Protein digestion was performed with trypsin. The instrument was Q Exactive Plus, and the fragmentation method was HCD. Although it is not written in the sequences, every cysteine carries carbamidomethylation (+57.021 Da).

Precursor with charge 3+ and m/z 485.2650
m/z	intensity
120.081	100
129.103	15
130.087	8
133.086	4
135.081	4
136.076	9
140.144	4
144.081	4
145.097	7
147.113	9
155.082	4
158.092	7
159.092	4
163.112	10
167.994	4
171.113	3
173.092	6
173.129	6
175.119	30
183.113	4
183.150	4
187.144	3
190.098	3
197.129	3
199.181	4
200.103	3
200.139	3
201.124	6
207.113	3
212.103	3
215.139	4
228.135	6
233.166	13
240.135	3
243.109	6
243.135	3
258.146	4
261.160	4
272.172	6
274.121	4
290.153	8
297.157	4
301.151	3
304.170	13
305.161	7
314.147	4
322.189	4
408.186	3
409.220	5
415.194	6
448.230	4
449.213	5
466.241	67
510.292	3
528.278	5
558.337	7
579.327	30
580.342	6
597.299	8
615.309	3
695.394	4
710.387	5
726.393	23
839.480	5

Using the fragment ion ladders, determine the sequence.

For precursor m/z 485.2650 and charge 3+: neutral mass 1452.773 Da.

Series: y; read from: C-terminus; start: water plus a proton (19.018):
y1 175.119: +156.101 = R
y2 322.189: +147.070 = F
y3 409.220: +87.031 = S
y4 466.241: +57.021 = G
y5 579.327: +113.086 = L/I
y6 726.393: +147.066 = F
y7 839.480: +113.087 = L/I
Subtracting the last y ion from MH+: 614.30 = an unread stretch

Starting from a proton (1.007), the b series reads from the N-terminus:
b2 173.092: +172.085 = a gap that could be A + T
b3 301.151: +128.059 = Q
b4 415.194: +114.043 = N
b5 528.278: +113.084 = L/I
b6 615.309: +87.031 = S

Combined: <172.085>QNLSLFLGSFR. These steps give only the mass of each gap. Leu and Ile weigh the same, so both are written L.

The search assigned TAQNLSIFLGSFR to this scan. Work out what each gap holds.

172.085 Da is TA, whose residues add up to 172.085.
Its calculated mass is 1452.773 Da, and the precursor gives 1452.773.

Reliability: very strong
Fragment matches: y1 = 175.12, y2 = 322.19, y3 = 409.22, y4 = 466.24, y5 = 579.33, y6 = 726.39, y7 = 839.48, b2 = 173.09, b3 = 301.15, b4 = 415.19, b5 = 528.28, b6 = 615.31, y1-NH3 = 158.09, y2-NH3 = 305.16, y4-H2O = 448.23, y4-NH3 = 449.21, b2-H2O = 155.08, b6-H2O = 597.30, b7-H2O = 710.39, a2 = 145.10, int. LG = 171.11, int. LS-CO = 173.13, int. LS-H2O = 183.11, int. AQ = 200.10, int. NL-CO = 200.14, int. LS = 201.12, int. NL = 228.14, int. IF-CO = 233.17, int. LGS-H2O = 240.14, int. QN = 243.11, int. LGS = 258.15, int. IF = 261.16, int. AQN = 314.15, immonium F = 120.08